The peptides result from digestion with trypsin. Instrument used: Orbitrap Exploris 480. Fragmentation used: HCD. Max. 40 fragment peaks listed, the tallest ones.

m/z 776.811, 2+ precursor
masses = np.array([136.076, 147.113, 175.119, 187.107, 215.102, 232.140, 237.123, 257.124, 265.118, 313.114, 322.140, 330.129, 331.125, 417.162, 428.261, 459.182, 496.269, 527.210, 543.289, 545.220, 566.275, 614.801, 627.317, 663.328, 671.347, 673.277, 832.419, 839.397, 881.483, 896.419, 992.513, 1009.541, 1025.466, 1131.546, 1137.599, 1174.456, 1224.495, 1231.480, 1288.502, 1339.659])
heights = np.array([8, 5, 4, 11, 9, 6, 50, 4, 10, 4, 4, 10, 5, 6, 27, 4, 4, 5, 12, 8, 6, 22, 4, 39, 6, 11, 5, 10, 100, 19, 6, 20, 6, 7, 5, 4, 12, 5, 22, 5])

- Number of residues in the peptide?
  14 amino acid residues.

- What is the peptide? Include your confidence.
  TYGGC[Methylthio]EGPDAM[Oxidation]YVK, confident

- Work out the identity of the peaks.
  y(1)+ 147.113
y(5)+ 627.317
y(7)+ 839.397
y(8)+ 896.419
y(9)+ 1025.466
y(10)+ 1174.456
y(11)+ 1231.480
y(12)+ 1288.502
b(2)+ 265.118
b(3)+ 322.140
y(8)-CH4SO+ 832.419
y(12)-CH4SO+ 1224.495
a(2)+ 237.123
immonium Y 136.076

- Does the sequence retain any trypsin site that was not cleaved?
  None were missed.

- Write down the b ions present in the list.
  b2 and b3.

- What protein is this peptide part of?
  Elongin-C (Eloc, P83941), residues 7 to 20; it is shared, with other genes numbering 6.